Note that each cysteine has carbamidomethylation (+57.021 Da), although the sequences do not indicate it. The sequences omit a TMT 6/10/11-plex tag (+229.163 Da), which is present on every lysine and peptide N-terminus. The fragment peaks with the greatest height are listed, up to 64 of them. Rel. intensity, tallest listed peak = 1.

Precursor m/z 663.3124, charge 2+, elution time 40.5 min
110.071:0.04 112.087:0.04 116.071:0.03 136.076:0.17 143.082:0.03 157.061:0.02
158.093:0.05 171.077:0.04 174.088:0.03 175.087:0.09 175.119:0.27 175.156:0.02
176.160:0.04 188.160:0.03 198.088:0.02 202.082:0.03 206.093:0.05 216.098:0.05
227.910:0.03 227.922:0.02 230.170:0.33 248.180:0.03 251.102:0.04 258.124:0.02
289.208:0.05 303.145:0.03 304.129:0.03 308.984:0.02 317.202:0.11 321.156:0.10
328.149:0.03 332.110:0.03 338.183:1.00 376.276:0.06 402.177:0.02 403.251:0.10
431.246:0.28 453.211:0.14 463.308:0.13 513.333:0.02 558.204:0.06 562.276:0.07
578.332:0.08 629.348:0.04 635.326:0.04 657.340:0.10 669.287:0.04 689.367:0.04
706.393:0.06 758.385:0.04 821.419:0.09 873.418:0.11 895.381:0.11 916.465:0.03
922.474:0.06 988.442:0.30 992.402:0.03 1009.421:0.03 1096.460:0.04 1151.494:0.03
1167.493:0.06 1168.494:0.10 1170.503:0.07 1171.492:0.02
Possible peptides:
1. SNPETDDYR | 99%
Elemental formula: C52[13C]4H85N14[15N]O22
Precursor mass error: +0.3 ppm
Backbone bonds with an ion: 7 of 8
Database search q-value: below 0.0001
Source protein: Sec1 family domain-containing protein 1 (SCFD1, Q8WVM8)
Precursor neutral mass: 1324.610 Da
Assigned peaks: 112.087 [imm R-NH3], 136.076 [imm Y], 158.093 [y1-NH3], 175.119 [y1], 230.170 [intact tag], 289.208 [a1], 317.202 [b1], 321.156 [y2-NH3], 328.149 [internal PET], 332.110 [internal TDD], 338.183 [y2], 403.251 [a2], 431.246 [b2], 453.211 [y3], 558.204 [internal PETDD], 629.348 [a4], 657.340 [b4], 669.287 [y5], 758.385 [b5], 873.418 [b6], 895.381 [y7], 988.442 [b7], 992.402 [y8-NH3], 1009.421 [y8], 1151.494 [b8]

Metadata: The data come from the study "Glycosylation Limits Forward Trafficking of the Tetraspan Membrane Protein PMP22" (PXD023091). The sample was obtained from Homo sapiens. The sample: strain: HEK293; material: cell lysate; treatment: anti-myc co-immunoprecipitation (PMP22 bait); extract: anti-myc immunoprecipitate; method: TMT 6-plex, MudPIT LC-MS/MS. Digest: trypsin. Tandem mass spectra were obtained by HCD.